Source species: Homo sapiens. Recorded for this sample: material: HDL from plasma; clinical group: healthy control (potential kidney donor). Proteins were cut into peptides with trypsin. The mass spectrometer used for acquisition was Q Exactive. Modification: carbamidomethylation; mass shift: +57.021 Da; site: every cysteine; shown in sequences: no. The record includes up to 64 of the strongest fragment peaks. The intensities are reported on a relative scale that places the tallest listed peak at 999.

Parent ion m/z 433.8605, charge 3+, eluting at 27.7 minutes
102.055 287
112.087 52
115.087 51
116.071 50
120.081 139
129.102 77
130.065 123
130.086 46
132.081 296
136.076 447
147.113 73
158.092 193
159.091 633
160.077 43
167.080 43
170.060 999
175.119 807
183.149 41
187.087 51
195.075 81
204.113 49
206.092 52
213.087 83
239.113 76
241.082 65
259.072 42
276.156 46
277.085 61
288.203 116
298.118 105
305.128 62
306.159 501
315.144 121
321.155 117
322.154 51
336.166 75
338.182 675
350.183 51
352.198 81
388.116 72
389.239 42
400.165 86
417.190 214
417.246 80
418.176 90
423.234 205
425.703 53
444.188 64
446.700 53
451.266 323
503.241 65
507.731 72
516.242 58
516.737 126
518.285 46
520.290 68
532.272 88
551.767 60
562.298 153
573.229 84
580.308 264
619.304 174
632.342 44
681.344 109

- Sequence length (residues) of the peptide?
  It contains 9 residues.

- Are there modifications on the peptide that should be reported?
  Yes. Present: oxidation on M5.

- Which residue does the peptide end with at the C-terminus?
  Arginine, R.

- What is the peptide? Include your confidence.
  1. WQEEM(+15.99)ELYR	99%

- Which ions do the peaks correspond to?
  175.119 [y1], 338.182 [y2], 451.266 [y3], 580.308 [y4], 315.144 [b2], 444.188 [b3], 573.229 [b4], 158.092 [y1-NH3], 321.155 [y2-NH3], 562.298 [y4-H2O], 298.118 [b2-NH3], 277.085 [int. EM(+15.99)], 102.055 [E immonium], 112.087 [R-NH3 immonium], 136.076 [Y immonium], 159.091 [W immonium]
Likely co-fragmented peptide: THLAPYSDELR/3 at m/z 434.55, with 239.113 [b2], 288.203 [y2], 352.198 [b3], 417.246 [y3], 423.234 [b4], 520.290 [b5], 532.272 [y4], 619.304 [y5]